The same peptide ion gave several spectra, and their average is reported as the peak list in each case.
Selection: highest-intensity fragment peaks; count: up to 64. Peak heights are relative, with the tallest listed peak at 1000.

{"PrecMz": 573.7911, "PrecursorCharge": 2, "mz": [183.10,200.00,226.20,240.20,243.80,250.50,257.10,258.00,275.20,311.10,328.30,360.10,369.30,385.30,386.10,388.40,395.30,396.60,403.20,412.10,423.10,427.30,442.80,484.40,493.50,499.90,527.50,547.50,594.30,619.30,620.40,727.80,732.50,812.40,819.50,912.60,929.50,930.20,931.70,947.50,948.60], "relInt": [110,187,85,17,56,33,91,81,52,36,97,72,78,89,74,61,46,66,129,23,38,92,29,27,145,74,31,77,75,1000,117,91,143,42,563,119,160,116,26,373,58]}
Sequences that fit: {"AQQSITDQQK": "almost certain, 99%"}
PTMs: none
Elemental formula: C46H79N15O19
Calculated monoisotopic mass: 1145.5677 Da
Explained intensity: 66%
Protein match: Probable 20S rRNA accumulation protein 4 (SPBC25H2.15, P87156)
Position in protein: 184-193
Organism: Schizosaccharomyces pombe
What each peak is:
183.10  b2-NH3
200.00  b2
257.10  y2-H2O
275.20  y2
311.10  b3-NH3
328.30  b3
385.30  y3-H2O
403.20  y3
619.30  y5
620.40  y5 M+1
732.50  y6
819.50  y7
929.50  y8-H2O
947.50  y8
948.60  y8 M+1

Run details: Organism: Schizosaccharomyces pombe. Fragmentation method: CID. MS2 resolution: low (0.5 m/z tolerance).